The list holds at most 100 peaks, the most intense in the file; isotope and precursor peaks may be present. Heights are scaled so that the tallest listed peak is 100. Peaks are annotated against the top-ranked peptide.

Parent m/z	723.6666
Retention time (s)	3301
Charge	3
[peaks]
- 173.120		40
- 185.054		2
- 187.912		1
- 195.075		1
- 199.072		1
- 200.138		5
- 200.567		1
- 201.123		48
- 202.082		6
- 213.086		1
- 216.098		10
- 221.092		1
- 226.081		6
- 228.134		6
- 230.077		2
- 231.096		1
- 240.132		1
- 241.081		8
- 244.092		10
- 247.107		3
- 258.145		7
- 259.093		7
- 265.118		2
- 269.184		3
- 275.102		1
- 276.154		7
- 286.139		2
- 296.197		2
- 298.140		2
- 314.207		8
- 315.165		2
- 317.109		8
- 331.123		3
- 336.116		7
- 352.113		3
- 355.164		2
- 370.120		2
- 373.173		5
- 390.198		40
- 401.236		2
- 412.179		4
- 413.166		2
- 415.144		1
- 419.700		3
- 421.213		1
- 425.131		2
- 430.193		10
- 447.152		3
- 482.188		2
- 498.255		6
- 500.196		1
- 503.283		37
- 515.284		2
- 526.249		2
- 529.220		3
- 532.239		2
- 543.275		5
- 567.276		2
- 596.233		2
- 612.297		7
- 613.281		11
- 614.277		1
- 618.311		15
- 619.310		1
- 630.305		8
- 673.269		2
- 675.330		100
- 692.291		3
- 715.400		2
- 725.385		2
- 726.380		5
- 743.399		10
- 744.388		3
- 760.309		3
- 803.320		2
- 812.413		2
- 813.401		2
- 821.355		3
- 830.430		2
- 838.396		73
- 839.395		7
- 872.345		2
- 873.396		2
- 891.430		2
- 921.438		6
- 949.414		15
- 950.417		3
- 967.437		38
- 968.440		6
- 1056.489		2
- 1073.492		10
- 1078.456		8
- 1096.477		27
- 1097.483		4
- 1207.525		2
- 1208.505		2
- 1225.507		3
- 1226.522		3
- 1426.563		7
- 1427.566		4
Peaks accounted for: 276.15 (y2); 390.20 (y3); 503.28 (y4); 618.31 (y5); 675.33 (y6); 838.40 (y7); 419.70 (y7^2); 967.44 (y8); 1096.48 (y9); 1225.51 (y10); 201.12 (b2); 314.21 (b3); 401.24 (b4); 630.31 (b6); 743.40 (b7); 830.43 (b8); 258.15 (y2-18); 373.17 (y3-17); 821.36 (y7-17); 949.41 (y8-18); 1078.46 (y9-18); 1207.53 (y10-18); 1208.51 (y10-17); 296.20 (b3-18); 498.26 (b5-18); 612.30 (b6-18); 613.28 (b6-17); 725.39 (b7-18); 812.41 (b8-18); 813.40 (b8-17); 1056.49 (b10-17); 715.40 (a7); 200.14 (internal-NL-28); 202.08 (internal-SN); 216.10 (internal-NE-28); 221.09 (internal-YG); 226.08 (internal-NE-18); 228.13 (internal-NL); 230.08 (internal-DN); 231.10 (internal-EE-28); 241.08 (internal-EE-18); 244.09 (internal-NE); 259.09 (internal-EE); 286.14 (internal-GDI); 315.17 (internal-NLS); 317.11 (internal-SDN); 331.12 (internal-SNE); 336.12 (internal-YGD); 430.19 (internal-LSDN); 619.31 (y5 iso1); 839.40 (y7 iso1); 950.42 (y8-18 iso1); 968.44 (y8 iso1); 1097.48 (y9 iso1)
Likeliest peptide: SLLSDNLSNEEEYGDINEK, 99%
Modified residues: none; Molecular formula: C90H141N23O39; Explained intensity: 80%; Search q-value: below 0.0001; Protein match: NEDD8-activating enzyme E1 regulatory subunit (SMACR_03792, A0A8S9A5Z7); Species: Sordaria macrospora

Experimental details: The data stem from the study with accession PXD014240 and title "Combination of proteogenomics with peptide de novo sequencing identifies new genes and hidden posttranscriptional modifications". The sample was prepared from Sordaria macrospora. Conditions of this sample: strain: R19027 (wild type); genotype: wild type; genome: PRJNA391581; material: mycelium; time: 7 days; medium: BMM liquid medium; method: trypsin digestion, pH 8. Protease: trypsin.